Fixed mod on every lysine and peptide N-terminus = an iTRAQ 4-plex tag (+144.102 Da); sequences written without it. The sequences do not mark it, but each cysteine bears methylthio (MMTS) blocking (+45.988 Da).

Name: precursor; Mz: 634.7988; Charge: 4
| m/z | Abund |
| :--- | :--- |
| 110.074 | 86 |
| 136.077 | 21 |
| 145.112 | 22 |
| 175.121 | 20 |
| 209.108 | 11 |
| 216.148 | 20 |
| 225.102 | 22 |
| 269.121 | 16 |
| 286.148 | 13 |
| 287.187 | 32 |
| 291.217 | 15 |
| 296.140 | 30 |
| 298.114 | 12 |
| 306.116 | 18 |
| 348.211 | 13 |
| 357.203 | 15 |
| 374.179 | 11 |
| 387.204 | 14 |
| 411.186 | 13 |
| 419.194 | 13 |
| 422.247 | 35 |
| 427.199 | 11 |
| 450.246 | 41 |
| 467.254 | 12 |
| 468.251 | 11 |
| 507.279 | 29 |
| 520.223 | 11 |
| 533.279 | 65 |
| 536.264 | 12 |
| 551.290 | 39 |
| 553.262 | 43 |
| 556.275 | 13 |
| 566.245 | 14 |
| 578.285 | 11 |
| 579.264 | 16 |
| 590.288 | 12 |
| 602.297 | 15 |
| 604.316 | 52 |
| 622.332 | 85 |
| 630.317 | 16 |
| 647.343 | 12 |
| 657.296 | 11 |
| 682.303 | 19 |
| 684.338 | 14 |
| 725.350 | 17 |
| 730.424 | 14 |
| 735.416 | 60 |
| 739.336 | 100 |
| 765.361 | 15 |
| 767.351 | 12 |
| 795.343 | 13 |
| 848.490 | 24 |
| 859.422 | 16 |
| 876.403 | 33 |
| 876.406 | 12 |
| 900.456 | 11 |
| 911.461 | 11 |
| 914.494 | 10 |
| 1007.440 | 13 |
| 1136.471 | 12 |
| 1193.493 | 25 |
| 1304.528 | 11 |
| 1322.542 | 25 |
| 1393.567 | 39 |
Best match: AAYTALLASHAEGEMHGESYQR
Posterior probability: 99%
Alternative assignments: none in contention
PTMs: only the fixed ones
Elemental formula: C106[13C]3H166N31[15N]O36S
Calculated mass: 2535.1934 Da
Mass error: -10.8 ppm
Matched intensity: 61%
Cleavages seen: 17 of 21
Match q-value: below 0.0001
Protein match: RNA polymerase sigma factor RpoD (rpoD, A0A2W1KEA3)
Order not shown by the fragments: A8-H10, S19-Q21
Fragment annotation: 175.121 y(1)+; 553.262 y(4)+; 682.303 y(5)+; 739.336 y(6)+; 876.403 y(7)+; 1007.440 y(8)+; 1136.471 y(9)+; 1193.493 y(10)+; 1322.542 y(11)+; 1393.567 y(12)+; 216.148 b(1)+; 287.187 b(2)+; 450.246 b(3)+; 551.290 b(4)+; 622.332 b(5)+; 735.416 b(6)+; 848.490 b(7)+; 286.148 y(2)-NH3+; 1304.528 y(11)-H2O+; 533.279 b(4)-H2O+; 604.316 b(5)-H2O+; 422.247 a(3)+; 110.074 H immonium; 136.077 Y immonium

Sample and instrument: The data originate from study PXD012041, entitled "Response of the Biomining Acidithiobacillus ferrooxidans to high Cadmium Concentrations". The sample was sourced from Acidithiobacillus ferrooxidans ATCC 53993. Experimental condition: strain: ATCC 53993; material: cells; itraq mix: control (114), adapted to 100 mM CdSO4 (115), 60 min shock in 75 mM CdSO4 (116). Protein digestion was performed with trypsin. The measurements were made on TripleTOF 5600.